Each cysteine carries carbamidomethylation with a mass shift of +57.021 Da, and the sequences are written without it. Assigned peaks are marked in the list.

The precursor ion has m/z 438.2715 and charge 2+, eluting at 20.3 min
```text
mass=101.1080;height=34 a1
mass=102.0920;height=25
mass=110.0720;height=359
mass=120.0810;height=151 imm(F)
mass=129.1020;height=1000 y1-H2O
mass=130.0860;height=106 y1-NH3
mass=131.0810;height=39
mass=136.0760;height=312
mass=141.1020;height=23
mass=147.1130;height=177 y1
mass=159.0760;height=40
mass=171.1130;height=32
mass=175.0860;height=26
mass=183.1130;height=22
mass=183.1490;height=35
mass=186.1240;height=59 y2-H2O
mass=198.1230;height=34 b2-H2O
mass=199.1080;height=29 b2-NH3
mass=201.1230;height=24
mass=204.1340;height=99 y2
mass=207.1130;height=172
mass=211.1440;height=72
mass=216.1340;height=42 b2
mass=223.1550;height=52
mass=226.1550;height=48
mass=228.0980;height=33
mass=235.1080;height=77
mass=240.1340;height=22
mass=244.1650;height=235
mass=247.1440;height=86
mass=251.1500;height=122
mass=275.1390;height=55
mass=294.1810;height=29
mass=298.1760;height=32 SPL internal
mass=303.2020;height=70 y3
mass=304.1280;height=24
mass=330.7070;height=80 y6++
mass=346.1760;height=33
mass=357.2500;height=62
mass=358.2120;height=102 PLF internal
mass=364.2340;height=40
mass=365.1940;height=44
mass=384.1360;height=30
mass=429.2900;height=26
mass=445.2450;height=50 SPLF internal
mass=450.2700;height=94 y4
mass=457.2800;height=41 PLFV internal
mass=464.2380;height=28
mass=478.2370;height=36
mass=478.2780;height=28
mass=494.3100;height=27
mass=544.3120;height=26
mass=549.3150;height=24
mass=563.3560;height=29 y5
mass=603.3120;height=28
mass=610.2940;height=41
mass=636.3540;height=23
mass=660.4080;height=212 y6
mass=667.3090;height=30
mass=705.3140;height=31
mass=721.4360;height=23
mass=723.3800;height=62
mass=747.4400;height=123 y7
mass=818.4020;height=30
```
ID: KSPLFVGK (high, 99%)
Monoisotopic mass: 874.5276 Da
Precursor mass error: +0.9 ppm
Protein match: Alpha-1-antiproteinase (SERPINA1, P34955)
Location: 402-409
Protein's organism: Bos taurus
Residues the ladder does not order: none

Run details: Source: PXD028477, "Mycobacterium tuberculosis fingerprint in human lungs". Organisms in this study: Homo sapiens and Mycobacterium tuberculosis H37Rv. Protease used: trypsin. Note that the instrument was Q Exactive HF-X.